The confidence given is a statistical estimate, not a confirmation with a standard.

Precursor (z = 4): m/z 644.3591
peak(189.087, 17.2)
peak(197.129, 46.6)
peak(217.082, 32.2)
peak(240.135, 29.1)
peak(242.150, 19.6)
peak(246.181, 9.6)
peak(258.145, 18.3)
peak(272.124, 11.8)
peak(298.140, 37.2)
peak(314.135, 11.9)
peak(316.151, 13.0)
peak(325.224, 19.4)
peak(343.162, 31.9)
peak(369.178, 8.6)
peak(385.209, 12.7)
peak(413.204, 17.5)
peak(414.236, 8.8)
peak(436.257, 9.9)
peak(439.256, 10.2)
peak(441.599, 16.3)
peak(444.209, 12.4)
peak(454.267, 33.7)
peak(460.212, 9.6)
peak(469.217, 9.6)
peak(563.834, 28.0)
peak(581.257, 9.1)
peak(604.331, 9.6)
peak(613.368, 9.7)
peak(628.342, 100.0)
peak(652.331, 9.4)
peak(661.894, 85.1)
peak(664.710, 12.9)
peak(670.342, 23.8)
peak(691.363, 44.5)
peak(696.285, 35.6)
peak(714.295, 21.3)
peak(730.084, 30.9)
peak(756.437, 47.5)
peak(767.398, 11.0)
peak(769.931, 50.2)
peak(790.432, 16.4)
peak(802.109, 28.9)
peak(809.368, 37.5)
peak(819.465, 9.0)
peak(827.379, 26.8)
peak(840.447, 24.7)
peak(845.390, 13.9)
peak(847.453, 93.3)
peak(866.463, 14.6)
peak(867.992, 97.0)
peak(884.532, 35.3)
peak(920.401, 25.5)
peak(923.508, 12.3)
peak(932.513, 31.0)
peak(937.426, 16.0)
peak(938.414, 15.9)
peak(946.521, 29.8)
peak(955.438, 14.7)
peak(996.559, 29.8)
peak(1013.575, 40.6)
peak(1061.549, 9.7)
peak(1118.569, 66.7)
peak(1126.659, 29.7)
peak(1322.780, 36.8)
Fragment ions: y5 628.342, y6 756.437, y7 884.532, y8 1013.575, y9 1126.659, y9++ 563.834, y10++ 613.368, y11 1322.780, y11++ 661.894, y11+++ 441.599, y13++ 769.931, y14++ 819.465, y15++ 867.992, y16++ 932.513, y17++ 996.559, y17+++ 664.710, y19+++ 730.084, y21+++ 802.109, b3 258.145, b8 840.447, y16-H2O++ 923.508, b3-H2O 240.135, b4-H2O 369.178, internal SE-CO 189.087, internal PV 197.129, internal SE 217.082, internal VSE-H2O 298.140, internal SEP 314.135, internal VSE 316.151, internal PVK 325.224, internal VSEP 413.204, internal EPVI 439.256, internal EPVK 454.267
Peptide matches:
1) AVSEPVKEPVSEPVIEKKPEQVR, 0.99
Mods: none | Calculated monoisotopic mass: 2573.4065 Da | Mass error: +0.3 ppm | Cleavages seen: 15 of 22 | Taxon: Chlorobaculum tepidum | Precursor neutral mass: 2573.407 Da
Probable co-eluting peptide: AVGDVGVSASEAVK [z=2] - y2 246.181, b4 343.162, y6 604.331, y7 691.363, y8 790.432, y9 847.453, y10 946.521, y11 1061.549, y12 1118.569

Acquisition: Sample source (organism): Chlorobaculum tepidum TLS. The sample: material: extracellular sulfur globules; time: 40 hours post incubation. The digesting enzyme was trypsin. Fragmentation by HCD.